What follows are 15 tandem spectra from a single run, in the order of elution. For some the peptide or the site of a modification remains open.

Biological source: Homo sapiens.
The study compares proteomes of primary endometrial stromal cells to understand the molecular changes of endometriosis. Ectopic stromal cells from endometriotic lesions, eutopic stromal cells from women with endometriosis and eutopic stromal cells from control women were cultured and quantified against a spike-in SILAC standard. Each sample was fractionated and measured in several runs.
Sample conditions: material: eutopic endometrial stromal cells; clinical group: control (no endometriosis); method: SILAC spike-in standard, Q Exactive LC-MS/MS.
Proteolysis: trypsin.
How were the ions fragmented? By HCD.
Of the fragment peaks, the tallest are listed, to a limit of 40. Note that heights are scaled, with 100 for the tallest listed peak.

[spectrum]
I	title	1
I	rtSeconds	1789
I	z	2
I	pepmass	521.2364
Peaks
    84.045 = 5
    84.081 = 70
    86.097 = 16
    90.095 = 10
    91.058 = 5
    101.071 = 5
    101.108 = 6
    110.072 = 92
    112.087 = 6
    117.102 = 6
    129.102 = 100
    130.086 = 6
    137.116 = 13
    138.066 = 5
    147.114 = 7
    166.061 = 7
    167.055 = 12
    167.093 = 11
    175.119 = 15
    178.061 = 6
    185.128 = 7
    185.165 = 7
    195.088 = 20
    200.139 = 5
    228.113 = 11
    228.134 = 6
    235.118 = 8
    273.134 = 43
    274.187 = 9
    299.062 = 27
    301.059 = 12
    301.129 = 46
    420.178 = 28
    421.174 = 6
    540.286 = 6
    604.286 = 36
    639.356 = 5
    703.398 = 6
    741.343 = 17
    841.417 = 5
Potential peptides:
1. HYHPTC[Carbamidomethyl]AR: 0.90
Chemical formula: C44H64N16O12S
Residues the ladder does not order: H1-Y2, P4-A7
Fragment assignments: 110.072: immonium H; 301.129: b(2)+; 273.134: a(2)+; 604.286: y(5)+; 420.178: b(3)-H2O+; 741.343: y(6)+; 175.119: y(1)+; 112.087: immonium R-NH3

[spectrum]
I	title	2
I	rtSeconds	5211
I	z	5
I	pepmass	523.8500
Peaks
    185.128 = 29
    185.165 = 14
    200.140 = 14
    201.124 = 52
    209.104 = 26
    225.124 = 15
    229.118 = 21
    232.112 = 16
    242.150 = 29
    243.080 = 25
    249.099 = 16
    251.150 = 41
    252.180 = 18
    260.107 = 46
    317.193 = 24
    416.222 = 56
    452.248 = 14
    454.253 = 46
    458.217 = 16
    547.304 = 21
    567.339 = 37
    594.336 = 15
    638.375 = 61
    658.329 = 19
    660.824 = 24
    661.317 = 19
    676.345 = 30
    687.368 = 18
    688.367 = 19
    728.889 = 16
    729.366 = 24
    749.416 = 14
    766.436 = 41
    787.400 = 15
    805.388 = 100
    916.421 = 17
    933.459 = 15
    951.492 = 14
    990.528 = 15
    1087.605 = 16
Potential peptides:
1. VC[Carbamidomethyl]PTC[Carbamidomethyl]QQ[Deamidated]VLAHGDASSHQALHAAR: 0.35
2. VC[Carbamidomethyl]PTC[Carbamidomethyl]Q[Deamidated]QVLAHGDASSHQALHAAR: 0.35
3. VC[Carbamidomethyl]PTC[Carbamidomethyl]QQVLAHGDASSHQALHAAR isolated at M+1: 0.20
Fragment assignments (first sequence): 638.375: y(6)+; 454.253: y(4)+; 260.107: b(2)+; 766.436: y(7)+; 567.339: y(5)+; 660.824: y(13)++; 729.366: y(14)++; 317.193: y(3)+; 232.112: a(2)+; 990.528: y(9)+; 452.248: y(8)++; 749.416: y(7)-NH3+

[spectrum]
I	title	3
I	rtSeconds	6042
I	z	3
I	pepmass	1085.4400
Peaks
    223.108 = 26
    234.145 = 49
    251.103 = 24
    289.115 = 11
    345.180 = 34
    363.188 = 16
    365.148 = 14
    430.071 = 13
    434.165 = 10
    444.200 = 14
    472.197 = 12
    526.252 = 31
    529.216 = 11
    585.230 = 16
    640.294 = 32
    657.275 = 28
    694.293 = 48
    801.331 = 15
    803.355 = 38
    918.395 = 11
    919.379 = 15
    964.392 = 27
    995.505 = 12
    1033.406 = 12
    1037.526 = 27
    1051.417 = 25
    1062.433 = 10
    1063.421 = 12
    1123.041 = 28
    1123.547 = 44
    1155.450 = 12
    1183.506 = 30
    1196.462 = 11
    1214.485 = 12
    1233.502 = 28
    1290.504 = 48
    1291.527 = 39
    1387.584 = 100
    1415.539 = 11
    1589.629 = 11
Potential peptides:
1. GYNHGQGSYSYSNSYNSPGGGGGSDYNYESK isolated at M+1: 0.70
2. GYNHGQGSYSYSNSYN[Deamidated]SPGGGGGSDYNYESK: 0.15
3. something else: 0.15
The 1 Da shift has two readings: isotope or deamidation.
Fragment assignments (first sequence): 1387.584: y(14)+; 234.145: y(2)+; 694.293: y(14)++; 1290.504: y(13)+; 803.355: y(6)+; 345.180: y(3)-H2O+; 640.294: y(5)+; 526.252: y(4)+; 657.275: b(6)+; 1233.502: y(12)+; 964.392: b(9)+; 223.108: int(SY-CO); 1051.417: b(10)+; 251.103: int(SY); 363.188: y(3)+; 801.331: b(8)+; 365.148: int(YSN); 444.200: a(4)+; 1214.485: b(11)+; 1033.406: b(10)-H2O+; 472.197: b(4)+; 1196.462: b(11)-H2O+; 1415.539: b(13)+; 289.115: int(SNS); 918.395: y(7)+; 1589.629: y(30)-H2O++; 529.216: b(5)+; 1062.433: y(9)+

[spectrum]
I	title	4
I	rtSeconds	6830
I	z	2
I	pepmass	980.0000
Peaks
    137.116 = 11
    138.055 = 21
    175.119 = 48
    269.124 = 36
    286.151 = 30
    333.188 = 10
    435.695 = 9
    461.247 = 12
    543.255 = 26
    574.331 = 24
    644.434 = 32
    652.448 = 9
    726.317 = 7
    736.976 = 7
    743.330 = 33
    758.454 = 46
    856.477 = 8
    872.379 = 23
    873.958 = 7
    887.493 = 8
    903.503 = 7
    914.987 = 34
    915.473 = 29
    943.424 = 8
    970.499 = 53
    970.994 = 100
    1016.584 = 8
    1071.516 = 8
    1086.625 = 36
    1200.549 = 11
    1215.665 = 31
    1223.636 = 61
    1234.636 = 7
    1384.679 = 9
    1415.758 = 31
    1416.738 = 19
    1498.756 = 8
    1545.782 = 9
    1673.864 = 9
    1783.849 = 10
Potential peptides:
1. ERQEAEEAKEALLQASR isolated at M+1: 0.90
Chemical formula: C80H136N26O31
Residues the ladder does not order: Q3-E4, A5-E6, A11-L12, A15-S16
Fragment assignments: 970.994: parent-NH3++; 970.499: parent-H2O++; 175.119: y(1)+; 758.454: y(7)+; 1086.625: y(10)+; 269.124: b(2)-NH3+; 914.987: y(16)++; 743.330: b(6)+; 1415.758: y(13)+; 1215.665: y(11)+; 286.151: b(2)+; 543.255: b(4)+; 574.331: y(5)+; 872.379: b(7)+; 461.247: y(4)+; 1200.549: b(10)+; 1783.849: b(16)+; 333.188: y(3)+; 1384.679: b(12)+; 887.493: y(8)+; 1071.516: b(9)+; 943.424: b(8)+; 726.317: b(6)-NH3+

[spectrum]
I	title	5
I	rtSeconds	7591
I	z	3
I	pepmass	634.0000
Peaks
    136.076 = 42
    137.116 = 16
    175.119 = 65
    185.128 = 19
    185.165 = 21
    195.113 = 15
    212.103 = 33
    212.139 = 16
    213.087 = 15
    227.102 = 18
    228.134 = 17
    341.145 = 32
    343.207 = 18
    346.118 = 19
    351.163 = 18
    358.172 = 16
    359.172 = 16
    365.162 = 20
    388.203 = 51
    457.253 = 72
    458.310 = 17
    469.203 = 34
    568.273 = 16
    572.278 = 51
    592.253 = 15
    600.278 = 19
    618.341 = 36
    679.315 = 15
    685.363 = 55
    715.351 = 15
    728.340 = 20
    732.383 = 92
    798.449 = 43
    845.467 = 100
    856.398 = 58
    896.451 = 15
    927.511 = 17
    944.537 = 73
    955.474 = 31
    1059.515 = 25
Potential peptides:
1. KMQPDQQVVINC[Carbamidomethyl]AIVR isolated at M+1: 0.90
Chemical formula: C80H139N25O24S2
Residues the ladder does not order: K1-Q3, P4-D5, A13-V15
Fragment assignments: 845.467: y(7)+; 732.383: y(6)+; 944.537: y(8)+; 175.119: y(1)+; 856.398: b(7)+; 388.203: b(3)+; 618.341: y(5)+; 469.203: int(QPDQ); 341.145: int(QPD); 955.474: b(8)+; 728.340: b(6)+; 346.118: int(NC[Carbamidomethyl]A); 185.128: int(AI); 600.278: b(5)+; 458.310: y(4)+; 927.511: y(8)-NH3+; 228.134: int(QV); 568.273: int(PDQQV); 213.087: int(PD); 715.351: y(6)-NH3+

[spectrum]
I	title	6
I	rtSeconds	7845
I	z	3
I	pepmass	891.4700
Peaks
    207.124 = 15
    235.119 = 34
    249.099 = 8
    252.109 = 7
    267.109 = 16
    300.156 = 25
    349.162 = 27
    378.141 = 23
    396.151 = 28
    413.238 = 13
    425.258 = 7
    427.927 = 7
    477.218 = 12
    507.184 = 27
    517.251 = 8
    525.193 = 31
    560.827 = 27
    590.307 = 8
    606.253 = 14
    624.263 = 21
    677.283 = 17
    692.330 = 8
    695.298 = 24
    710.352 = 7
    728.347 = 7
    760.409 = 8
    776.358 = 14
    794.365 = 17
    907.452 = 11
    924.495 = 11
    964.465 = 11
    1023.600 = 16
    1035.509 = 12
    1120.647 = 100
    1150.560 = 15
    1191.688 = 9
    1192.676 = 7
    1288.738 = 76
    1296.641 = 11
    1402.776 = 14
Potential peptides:
1. EEHEVAVLGAPHNPAPPTSTVIHIR isolated at M+1: 0.90
Chemical formula: C118H187N35O36
Residues the ladder does not order: E1-H3, P11-H12, P17-I22, H23-R25
Fragment assignments: 1120.647: y(10)+; 1288.738: y(12)+; 235.119: int(PH); 525.193: b(4)+; 396.151: b(3)+; 507.184: b(4)-H2O+; 560.827: y(10)++; 349.162: int(PHN); 300.156: int(EVA); 695.298: b(6)+; 378.141: b(3)-H2O+; 624.263: b(5)+; 677.283: b(6)-H2O+; 794.365: b(7)+; 1023.600: y(9)+; 267.109: int(EH); 207.124: int(PH-CO); 606.253: b(5)-H2O+; 1402.776: y(13)+; 776.358: b(7)-H2O+; 1035.509: b(10)+; 907.452: b(8)+; 964.465: b(9)+; 1191.688: y(11)+; 249.099: int(EH-H2O); 517.251: int(PHNPA); 692.330: b(13)++; 252.109: int(HN); 425.258: y(3)+

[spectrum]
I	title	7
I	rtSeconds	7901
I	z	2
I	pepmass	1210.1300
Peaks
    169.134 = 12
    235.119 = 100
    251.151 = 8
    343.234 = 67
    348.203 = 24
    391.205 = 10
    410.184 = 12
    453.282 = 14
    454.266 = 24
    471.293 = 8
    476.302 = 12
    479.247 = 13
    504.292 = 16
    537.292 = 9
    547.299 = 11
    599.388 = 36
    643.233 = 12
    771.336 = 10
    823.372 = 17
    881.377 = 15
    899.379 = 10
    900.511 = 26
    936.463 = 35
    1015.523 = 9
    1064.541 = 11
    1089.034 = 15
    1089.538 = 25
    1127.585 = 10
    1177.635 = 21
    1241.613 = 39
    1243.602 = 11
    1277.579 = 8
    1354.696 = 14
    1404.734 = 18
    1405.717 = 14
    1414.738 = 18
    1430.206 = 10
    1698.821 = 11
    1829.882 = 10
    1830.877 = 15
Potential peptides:
1. IKPHLMSQELPEDWDKQPVK isolated at M+1: 0.90
Chemical formula: C109H172N28O32S
Residues the ladder does not order: I1-K2, P3-H4, S7-E9, P11-E12, W14-D15, P18-K20
Fragment assignments: 235.119: int(PH); 343.234: y(3)+; 1241.613: y(10)+; 599.388: y(5)+; 900.511: y(7)+; 1089.538: y(18)++ isotope; 348.203: int(PHL); 454.266: y(4)-NH3+; 1177.635: b(10)+; 1830.877: y(15)+ isotope; 1089.034: y(18)++; 1354.696: y(11)+; 453.282: y(4)-H2O+; 479.247: int(PHLM); 643.233: int(PEDWD); 476.302: b(4)+; 1064.541: b(9)+; 1698.821: y(14)+; 1829.882: y(15)+; 1127.585: b(19)-H2O++; 1015.523: y(8)+; 251.151: int(HL); 471.293: y(4)+

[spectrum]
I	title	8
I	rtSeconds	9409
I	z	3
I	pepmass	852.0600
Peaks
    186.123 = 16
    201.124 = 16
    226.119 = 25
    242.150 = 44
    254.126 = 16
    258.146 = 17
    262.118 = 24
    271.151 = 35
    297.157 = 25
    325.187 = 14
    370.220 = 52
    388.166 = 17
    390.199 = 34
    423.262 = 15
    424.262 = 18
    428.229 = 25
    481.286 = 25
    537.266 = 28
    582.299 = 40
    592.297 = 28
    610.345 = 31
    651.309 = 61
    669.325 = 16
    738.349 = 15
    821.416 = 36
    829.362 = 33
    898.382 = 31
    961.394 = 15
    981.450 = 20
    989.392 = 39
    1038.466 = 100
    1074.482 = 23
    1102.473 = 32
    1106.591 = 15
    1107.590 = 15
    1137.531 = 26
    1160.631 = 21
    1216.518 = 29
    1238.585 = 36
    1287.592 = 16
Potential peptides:
1. NRVPDSC[Carbamidomethyl]C[Carbamidomethyl]INVTVGC[Carbamidomethyl]GINFNEK isolated at M+1: 0.90
Chemical formula: C104H169N33O36S3
Residues the ladder does not order: N1-R2, P4-D5, G16-I17, N20-K22
Fragment assignments: 1038.466: y(9)+; 651.309: y(5)+; 370.220: b(3)+; 582.299: b(5)+; 989.392: b(8)+; 1238.585: y(11)+; 821.416: y(7)+; 271.151: b(2)+; 390.199: y(3)+; 829.362: b(7)+; 1102.473: b(9)+; 1216.518: b(10)+; 537.266: y(4)+; 1137.531: y(10)+; 262.118: int(NF); 1074.482: a(9)+; 981.450: y(8)+; 258.146: y(2)-H2O+; 388.166: int(C[Carbamidomethyl]IN); 201.124: int(VT); 669.325: b(6)+; 254.126: b(2)-NH3+; 961.394: a(8)+

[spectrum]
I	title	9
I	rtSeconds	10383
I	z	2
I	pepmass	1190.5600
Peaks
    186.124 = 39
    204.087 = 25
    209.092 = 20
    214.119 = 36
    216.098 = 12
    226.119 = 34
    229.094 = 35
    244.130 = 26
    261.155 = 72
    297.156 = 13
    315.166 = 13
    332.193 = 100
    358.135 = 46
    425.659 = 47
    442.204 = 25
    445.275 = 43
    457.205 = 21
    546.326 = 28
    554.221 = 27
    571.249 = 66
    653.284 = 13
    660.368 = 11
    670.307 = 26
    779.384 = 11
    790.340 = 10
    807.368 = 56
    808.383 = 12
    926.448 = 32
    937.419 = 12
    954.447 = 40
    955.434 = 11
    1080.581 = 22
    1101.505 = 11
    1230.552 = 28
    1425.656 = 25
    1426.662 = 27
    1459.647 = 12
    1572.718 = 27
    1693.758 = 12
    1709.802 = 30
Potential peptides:
1. NVNNEVHFFENNNFNTIANK isolated at M+1: 0.90
Chemical formula: C104H151N31O34
Residues the ladder does not order: N1-V2, N11-F14, N19-K20
Fragment assignments: 332.193: y(3)+; 261.155: y(2)+; 571.249: b(5)+; 807.368: b(7)+; 358.135: int(NNE); 445.275: y(4)+; 954.447: b(8)+; 186.124: a(2)+; 214.119: b(2)+; 229.094: int(NN); 926.448: a(8)+; 1709.802: y(14)+; 1230.552: b(10)+; 546.326: y(5)+; 1426.662: y(12)+ isotope; 554.221: b(5)-NH3+; 1572.718: y(13)+; 244.130: y(2)-NH3+; 670.307: b(6)+; 442.204: b(4)+; 1425.656: y(12)+; 457.205: int(VNNE); 653.284: b(6)-NH3+; 315.166: y(3)-NH3+; 937.419: b(8)-NH3+; 216.098: int(NT); 1101.505: b(9)+; 779.384: a(7)+; 660.368: y(6)+; 790.340: b(7)-NH3+

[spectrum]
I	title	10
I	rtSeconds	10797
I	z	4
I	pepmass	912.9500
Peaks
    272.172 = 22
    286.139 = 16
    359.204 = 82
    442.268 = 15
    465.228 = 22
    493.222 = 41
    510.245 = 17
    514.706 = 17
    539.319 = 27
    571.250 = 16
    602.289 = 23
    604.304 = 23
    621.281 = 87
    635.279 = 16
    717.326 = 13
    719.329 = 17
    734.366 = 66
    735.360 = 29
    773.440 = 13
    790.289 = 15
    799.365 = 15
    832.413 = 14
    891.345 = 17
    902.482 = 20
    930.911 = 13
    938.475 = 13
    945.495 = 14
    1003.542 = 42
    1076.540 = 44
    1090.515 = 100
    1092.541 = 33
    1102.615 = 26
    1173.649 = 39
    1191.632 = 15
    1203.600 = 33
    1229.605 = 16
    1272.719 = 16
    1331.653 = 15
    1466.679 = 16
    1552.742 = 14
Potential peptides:
1. ERDEMETHLQSLQFDKEQMVAVTEANEALKK isolated at M+1: 0.90
Chemical formula: C154H251N43O55S2
Residues the ladder does not order: E1-E6, S11-Q13, F14-M19, A25-K31
Fragment assignments: 1003.542: y(9)+; 1173.649: y(11)+; 1102.615: y(10)+; 902.482: y(8)+; 514.706: b(8)++; 891.345: b(7)+; 571.250: b(9)++; 635.279: b(10)++; 1272.719: y(12)+; 799.365: b(13)++; 442.268: int(LQSL); 790.289: b(6)+; 773.440: y(7)+

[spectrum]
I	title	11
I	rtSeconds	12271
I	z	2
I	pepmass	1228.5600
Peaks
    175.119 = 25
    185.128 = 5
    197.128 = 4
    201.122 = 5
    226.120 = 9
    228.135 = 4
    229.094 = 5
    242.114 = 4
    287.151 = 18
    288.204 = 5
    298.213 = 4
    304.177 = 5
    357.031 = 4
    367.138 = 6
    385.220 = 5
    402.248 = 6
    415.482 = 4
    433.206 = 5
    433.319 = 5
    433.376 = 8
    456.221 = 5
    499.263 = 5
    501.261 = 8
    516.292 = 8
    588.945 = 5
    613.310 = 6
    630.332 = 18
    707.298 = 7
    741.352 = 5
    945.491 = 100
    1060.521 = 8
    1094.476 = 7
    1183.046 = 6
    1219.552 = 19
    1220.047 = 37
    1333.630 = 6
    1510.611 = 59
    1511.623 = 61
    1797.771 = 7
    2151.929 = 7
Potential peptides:
1. FREC[Carbamidomethyl]NMGNLIC[Carbamidomethyl]DAMINNNLR isolated at M+1: 0.90
Chemical formula: C99H163N33O32S4
Residues the ladder does not order: F1-R2, E3-N5, M6-L9, I10-C11, A13-I15
Fragment assignments: 945.491: y(8)+; 1511.623: b(12)+ isotope; 1510.611: b(12)+; 1220.047: parent-NH3++ isotope; 175.119: y(1)+; 1219.552: parent-NH3++; 630.332: y(5)+; 287.151: b(2)-NH3+; 1060.521: y(9)+; 516.292: y(4)+; 707.298: b(5)+; 2151.929: y(18)+; 1333.630: y(11)+; 613.310: y(5)-NH3+; 402.248: y(3)+; 499.263: y(4)-NH3+; 229.094: int(NN); 456.221: int(INNN); 304.177: b(2)+; 288.204: y(2)+; 385.220: y(3)-NH3+; 228.135: int(NL)

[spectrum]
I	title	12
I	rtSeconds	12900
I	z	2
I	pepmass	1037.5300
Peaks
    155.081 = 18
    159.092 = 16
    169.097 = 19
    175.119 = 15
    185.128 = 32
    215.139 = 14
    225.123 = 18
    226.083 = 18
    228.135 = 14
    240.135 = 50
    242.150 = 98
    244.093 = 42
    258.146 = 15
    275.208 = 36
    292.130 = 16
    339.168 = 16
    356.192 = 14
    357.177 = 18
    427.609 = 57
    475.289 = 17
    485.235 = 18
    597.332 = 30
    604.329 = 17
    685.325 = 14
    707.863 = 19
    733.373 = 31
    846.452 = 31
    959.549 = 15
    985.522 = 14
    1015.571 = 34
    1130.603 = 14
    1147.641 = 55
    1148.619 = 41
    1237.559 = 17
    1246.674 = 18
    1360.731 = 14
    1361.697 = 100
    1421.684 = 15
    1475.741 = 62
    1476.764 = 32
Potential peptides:
1. LQNELDN[Deamidated]VSTLLEEAEKK: 0.55
2. LQNELDNVSTLLEEAEKK isolated at M+1: 0.35
Fragment assignments (first sequence): 1361.697: y(12)+; 242.150: b(2)+; 1147.641: y(10)+; 240.135: int(EK-H2O); 244.093: int(NE); 275.208: y(2)+; 1476.764: y(13)+; 846.452: y(7)+; 733.373: y(6)+; 1246.674: y(11)+; 226.083: int(NE-H2O); 357.177: int(NEL); 485.235: b(4)+; 225.123: b(2)-NH3+; 604.329: y(5)+; 475.289: y(4)+; 339.168: b(3)-NH3+; 258.146: int(EK); 959.549: y(8)+; 356.192: b(3)+; 215.139: int(TL); 1130.603: y(10)-NH3+

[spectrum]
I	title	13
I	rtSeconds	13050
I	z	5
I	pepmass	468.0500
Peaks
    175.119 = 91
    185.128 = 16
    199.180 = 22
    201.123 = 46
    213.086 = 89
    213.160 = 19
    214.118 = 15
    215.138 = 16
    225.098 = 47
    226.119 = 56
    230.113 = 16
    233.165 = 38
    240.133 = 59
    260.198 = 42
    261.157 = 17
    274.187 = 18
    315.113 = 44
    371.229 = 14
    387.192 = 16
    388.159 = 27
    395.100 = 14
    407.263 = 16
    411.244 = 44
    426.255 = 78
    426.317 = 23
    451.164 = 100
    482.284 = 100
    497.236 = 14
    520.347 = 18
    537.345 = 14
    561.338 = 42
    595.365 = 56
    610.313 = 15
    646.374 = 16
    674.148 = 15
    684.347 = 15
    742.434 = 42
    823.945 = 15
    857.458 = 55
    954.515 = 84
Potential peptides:
1. GTVLLADNVIC[Carbamidomethyl]PGAPDFLAHVR isolated at M+1: 0.80
2. GTVLLADN[Deamidated]VIC[Carbamidomethyl]PGAPDFLAHVR: 0.10
The 1 Da shift has two readings: isotope or deamidation.
Fragment assignments (first sequence): 482.284: y(4)+; 175.119: y(1)+; 954.515: y(8)+; 240.133: b(3)-H2O+; 595.365: y(5)+; 226.119: int(PGA); 857.458: y(7)+; 315.113: int(C[Carbamidomethyl]PG); 411.244: y(3)+; 742.434: y(6)+; 274.187: y(2)+; 537.345: b(6)-H2O+; 371.229: b(4)+

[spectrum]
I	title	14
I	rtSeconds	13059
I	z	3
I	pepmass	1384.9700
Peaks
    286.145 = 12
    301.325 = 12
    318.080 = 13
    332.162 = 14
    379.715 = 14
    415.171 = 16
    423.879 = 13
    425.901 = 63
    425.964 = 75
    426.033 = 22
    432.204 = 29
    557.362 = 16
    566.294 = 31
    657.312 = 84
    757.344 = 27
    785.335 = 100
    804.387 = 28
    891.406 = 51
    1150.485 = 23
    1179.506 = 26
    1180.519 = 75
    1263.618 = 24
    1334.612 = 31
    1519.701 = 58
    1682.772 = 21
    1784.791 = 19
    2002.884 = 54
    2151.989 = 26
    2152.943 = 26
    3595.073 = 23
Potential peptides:
1. ERPGSEEPPAEPVSFYTQPFSHYGQALC[Carbamidomethyl]VSFPQPC[Carbamidomethyl]R isolated at M+1: 0.75
2. ERPGSEEPPAEPVSFYTQ[Deamidated]PFSHYGQALC[Carbamidomethyl]VSFPQPC[Carbamidomethyl]R: 0.15
The 1 Da shift has two readings: isotope or deamidation.
Fragment assignments (first sequence): 785.335: b(7)+; 657.312: y(5)+; 1180.519: b(11)+ isotope; 1519.701: y(13)+; 2002.884: y(35)-H2O++; 891.406: y(7)+; 1334.612: y(11)+; 432.204: y(3)+; 804.387: y(6)+; 757.344: a(7)+; 1179.506: b(11)+; 1263.618: y(10)+; 1150.485: y(9)+; 1682.772: y(14)+; 415.171: y(3)-NH3+; 286.145: b(2)+

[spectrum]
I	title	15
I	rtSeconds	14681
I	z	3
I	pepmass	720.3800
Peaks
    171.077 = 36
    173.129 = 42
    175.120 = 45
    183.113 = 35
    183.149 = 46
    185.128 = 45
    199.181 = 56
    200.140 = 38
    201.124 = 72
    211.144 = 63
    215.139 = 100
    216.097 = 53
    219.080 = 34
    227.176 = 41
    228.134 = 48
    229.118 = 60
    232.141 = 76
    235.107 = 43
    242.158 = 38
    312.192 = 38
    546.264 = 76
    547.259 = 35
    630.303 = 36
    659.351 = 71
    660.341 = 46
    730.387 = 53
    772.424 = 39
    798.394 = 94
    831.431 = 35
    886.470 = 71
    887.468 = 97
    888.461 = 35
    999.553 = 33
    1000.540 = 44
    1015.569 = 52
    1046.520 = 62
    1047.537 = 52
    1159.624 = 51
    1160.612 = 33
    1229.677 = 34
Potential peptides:
1. ERFSPLTTNLIN[Deamidated]LLAENGR: 0.65
2. ERFSPLTTNLINLLAENGR isolated at M+1: 0.20
3. something else: 0.15
Fragment assignments (first sequence): 887.468: y(8)+; 232.141: y(2)+; 546.264: y(5)+; 659.351: y(6)+; 1046.520: b(9)+; 730.387: b(6)+; 1015.569: y(18)++; 1159.624: b(10)+; 175.120: y(1)+; 1000.540: y(9)+; 772.424: y(7)+; 312.192: int(PLT); 831.431: b(7)+